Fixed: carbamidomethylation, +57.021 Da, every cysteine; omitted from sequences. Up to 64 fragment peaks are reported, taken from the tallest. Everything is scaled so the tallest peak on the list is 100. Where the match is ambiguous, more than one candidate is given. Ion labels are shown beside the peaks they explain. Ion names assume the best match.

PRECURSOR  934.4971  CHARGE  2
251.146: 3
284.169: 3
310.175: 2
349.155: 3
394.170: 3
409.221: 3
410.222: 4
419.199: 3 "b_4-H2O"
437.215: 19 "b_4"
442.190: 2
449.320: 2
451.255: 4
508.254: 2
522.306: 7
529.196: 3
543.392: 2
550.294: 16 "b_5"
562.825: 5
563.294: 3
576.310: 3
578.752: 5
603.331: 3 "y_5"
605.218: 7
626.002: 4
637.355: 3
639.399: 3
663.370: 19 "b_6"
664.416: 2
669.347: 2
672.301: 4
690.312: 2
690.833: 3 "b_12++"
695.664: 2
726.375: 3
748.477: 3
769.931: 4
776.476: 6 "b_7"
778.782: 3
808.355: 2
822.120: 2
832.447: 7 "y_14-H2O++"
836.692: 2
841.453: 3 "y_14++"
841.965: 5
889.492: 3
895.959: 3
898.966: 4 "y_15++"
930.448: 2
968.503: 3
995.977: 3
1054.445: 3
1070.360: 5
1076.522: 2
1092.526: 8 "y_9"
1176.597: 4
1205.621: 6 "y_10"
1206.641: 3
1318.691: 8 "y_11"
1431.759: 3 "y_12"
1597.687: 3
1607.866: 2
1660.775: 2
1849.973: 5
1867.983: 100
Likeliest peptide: ADIHLLICTIDDLIDK
P(correct): 99%
PTMs: only the fixed ones
Share of listed intensity explained: 30%
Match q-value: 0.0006
Taxon: Mus musculus
Order not fixed by the main ion series: I3-H4, C8-D11, L13-K16

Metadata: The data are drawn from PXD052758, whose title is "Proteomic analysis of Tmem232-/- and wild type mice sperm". Sample organism: Mus musculus. Proteolysis was carried out with trypsin. MS used: timsTOF Pro. These are deconvoluted peaks, so an ion of higher charge, the precursor included, can appear at its 1+ m/z.